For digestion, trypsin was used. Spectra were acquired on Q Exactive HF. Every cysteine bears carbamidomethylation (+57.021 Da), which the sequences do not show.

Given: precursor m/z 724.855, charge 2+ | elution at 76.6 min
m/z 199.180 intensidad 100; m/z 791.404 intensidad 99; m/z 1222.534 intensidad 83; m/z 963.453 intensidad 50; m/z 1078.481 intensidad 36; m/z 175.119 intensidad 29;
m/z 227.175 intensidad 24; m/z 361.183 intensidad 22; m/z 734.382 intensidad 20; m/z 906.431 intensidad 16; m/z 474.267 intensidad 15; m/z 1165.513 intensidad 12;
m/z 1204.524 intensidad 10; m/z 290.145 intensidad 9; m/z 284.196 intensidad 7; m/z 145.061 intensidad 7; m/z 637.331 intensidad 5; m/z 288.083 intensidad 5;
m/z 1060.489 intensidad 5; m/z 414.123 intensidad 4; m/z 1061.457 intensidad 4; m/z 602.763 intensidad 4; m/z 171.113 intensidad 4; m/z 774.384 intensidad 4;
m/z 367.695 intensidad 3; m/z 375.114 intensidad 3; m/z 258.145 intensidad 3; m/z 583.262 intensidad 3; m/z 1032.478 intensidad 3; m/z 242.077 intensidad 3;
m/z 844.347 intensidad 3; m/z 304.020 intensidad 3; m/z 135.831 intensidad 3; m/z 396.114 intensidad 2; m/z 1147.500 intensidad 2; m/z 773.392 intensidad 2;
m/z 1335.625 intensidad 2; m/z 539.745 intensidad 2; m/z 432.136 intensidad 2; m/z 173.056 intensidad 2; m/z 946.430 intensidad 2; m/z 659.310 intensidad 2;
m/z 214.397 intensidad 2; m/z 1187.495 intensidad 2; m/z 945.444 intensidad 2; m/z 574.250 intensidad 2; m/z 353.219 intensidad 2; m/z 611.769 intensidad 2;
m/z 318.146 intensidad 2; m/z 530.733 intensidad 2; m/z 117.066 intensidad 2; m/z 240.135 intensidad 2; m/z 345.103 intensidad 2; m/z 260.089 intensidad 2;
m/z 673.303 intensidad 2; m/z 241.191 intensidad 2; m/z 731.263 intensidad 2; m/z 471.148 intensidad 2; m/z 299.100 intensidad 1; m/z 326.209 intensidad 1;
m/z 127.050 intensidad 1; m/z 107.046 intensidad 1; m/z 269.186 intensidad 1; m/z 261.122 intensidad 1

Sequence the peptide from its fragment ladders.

Precursor record: m/z 724.855 | charge 2+ | neutral mass 1447.695 Da.

y-ion ladder, read starting at the C-terminus, from H2O plus a proton (19.018):
y1 175.119: +156.101 = R
y2 290.145: +115.026 = D
y3 361.183: +71.038 = A
y4 474.267: +113.084 = L/I
y5 637.331: +163.064 = Y
y6 734.382: +97.051 = P
y7 791.404: +57.022 = G
y8 906.431: +115.027 = D
y9 963.453: +57.022 = G
y10 1078.481: +115.028 = a gap consistent with D
y11 1165.513: +87.032 = S
y12 1222.534: +57.021 = G
y13 1335.625: +113.091 = L/I
Final y -> MH+: 113.08 = L/I

b series, N-terminal residue first, counted from a proton (1.007):
b2 227.175: +226.168 = a gap consistent with L/I + L/I
b3 284.196: +57.021 = G

Putting the steps together: LLGS(115.028 Da)GDGPYLADR. This is not a full sequence. L = Leu or Ile.

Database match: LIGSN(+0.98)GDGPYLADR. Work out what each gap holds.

115.028 = N(+0.98) (calculated 115.027)
The peptide's calculated mass is 1447.694 Da.

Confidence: 99%
Annotated peaks: {"117.07": "internal-GS-CO", "127.05": "internal-GS-H2O", "145.06": "internal-GS", "171.11": "internal-IG", "173.06": "internal-N(+0.98)G", "175.12": "y1", "199.18": "a2", "227.18": "b2", "240.14": "internal-IGS-H2O", "242.08": "internal-GSN(+0.98)-H2O", "258.15": "internal-IGS", "260.09": "internal-GSN(+0.98)", "261.12": "internal-PY", "284.20": "b3", "288.08": "internal-N(+0.98)GD", "290.15": "y2", "318.15": "internal-GPY", "345.10": "internal-N(+0.98)GDG", "353.22": "b4-H2O", "361.18": "y3", "375.11": "internal-SN(+0.98)GD", "474.27": "y4", "530.73": "y10-H2O 2+", "539.75": "y10 2+", "574.25": "y11-H2O 2+", "583.26": "y11 2+", "602.76": "y12-H2O 2+", "611.77": "y12 2+", "637.33": "y5", "659.31": "y13-H2O 2+", "734.38": "y6", "773.39": "y7-H2O", "774.38": "y7-NH3", "791.40": "y7", "906.43": "y8", "945.44": "y9-H2O", "946.43": "y9-NH3", "963.45": "y9", "1061.46": "y10-NH3", "1078.48": "y10", "1147.50": "y11-H2O", "1165.51": "y11", "1204.52": "y12-H2O", "1222.53": "y12", "1335.63": "y13"}